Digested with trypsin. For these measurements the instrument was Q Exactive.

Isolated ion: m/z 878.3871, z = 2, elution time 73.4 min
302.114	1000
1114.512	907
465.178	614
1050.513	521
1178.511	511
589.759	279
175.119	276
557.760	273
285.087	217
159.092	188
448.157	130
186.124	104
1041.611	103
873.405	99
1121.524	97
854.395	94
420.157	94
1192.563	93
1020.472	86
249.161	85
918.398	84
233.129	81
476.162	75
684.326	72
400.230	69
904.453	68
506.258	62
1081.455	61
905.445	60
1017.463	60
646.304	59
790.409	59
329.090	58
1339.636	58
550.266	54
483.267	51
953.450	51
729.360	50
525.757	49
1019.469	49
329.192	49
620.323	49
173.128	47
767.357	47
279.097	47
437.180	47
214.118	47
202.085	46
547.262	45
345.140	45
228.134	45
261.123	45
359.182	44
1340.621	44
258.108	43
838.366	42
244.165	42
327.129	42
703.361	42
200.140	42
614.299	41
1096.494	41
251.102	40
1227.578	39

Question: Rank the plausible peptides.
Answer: WDYLPYSM[+15.9949]HM[+15.9949]AGPR (99%)

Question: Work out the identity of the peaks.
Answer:
ion	m/z
y1 +R	175.119
y3 +GP	329.192
y4 +A	400.230
y5 +M[+15.9949]	547.262
y6 +H	684.326
y8 +SM[+15.9949]	918.398
y9 +Y	1081.455
y10 +P	1178.511
y10++	589.759
y11++ +L	646.304
b2 +WD	302.114
b3 +Y	465.178
b6 +LPY	838.366
y5-CH4SO	483.267
y6-CH4SO	620.323
y8-CH4SO	854.395
y9-CH4SO	1017.463
y10-CH4SO	1114.512
y10-CH4SO++	557.760
y11-CH4SO++	614.299
a3	437.180
int(PY-CO)	233.129
int(YS)	251.102
int(PY)	261.123
int(DY)	279.097
imm. W	159.092

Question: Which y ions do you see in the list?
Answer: y1, y3, y4, y5, y6, y8, y9, y10 and y11.

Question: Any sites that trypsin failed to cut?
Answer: There are none.